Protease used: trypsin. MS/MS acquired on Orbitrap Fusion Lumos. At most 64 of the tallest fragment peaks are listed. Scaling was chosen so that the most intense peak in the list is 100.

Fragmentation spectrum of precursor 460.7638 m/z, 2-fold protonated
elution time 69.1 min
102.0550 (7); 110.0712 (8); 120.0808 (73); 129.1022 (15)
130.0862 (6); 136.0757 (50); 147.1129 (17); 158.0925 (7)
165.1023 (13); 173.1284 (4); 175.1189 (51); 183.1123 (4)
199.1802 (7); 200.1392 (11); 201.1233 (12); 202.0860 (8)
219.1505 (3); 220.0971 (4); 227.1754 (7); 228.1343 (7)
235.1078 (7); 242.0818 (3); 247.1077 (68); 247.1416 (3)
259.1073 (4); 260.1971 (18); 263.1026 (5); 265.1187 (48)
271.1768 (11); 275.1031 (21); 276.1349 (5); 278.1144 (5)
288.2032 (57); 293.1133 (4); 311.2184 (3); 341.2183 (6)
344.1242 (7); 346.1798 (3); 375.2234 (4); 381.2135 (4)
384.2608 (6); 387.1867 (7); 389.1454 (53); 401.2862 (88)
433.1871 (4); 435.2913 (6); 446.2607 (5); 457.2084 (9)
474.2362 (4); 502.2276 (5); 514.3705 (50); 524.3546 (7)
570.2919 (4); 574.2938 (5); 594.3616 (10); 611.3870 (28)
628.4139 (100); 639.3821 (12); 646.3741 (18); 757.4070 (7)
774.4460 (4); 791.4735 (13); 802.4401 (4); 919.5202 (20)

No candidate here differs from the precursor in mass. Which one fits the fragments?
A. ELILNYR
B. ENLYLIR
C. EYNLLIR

C (EYNLLIR). The b and y ions that match come to 2 for A, 4 for B and 7 for C.

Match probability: 99%
Fragment matches: 102.0550 [a1] | 136.0757 [imm Y] | 158.0925 [y1-NH3] | 175.1189 [y1] | 199.1802 [int(LL-CO)] | 200.1392 [int(NL-CO)] | 227.1754 [int(LL)] | 228.1343 [int(NL)] | 265.1187 [a2] | 271.1768 [y2-NH3] | 275.1031 [b2-H2O] | 278.1144 [int(YN)] | 288.2032 [y2] | 293.1133 [b2] | 341.2183 [int(NLL)] | 384.2608 [y3-NH3] | 389.1454 [b3-H2O] | 401.2862 [y3] | 502.2276 [b4-H2O] | 514.3705 [y4] | 611.3870 [y5-NH3] | 628.4139 [y5] | 774.4460 [y6-NH3] | 791.4735 [y6]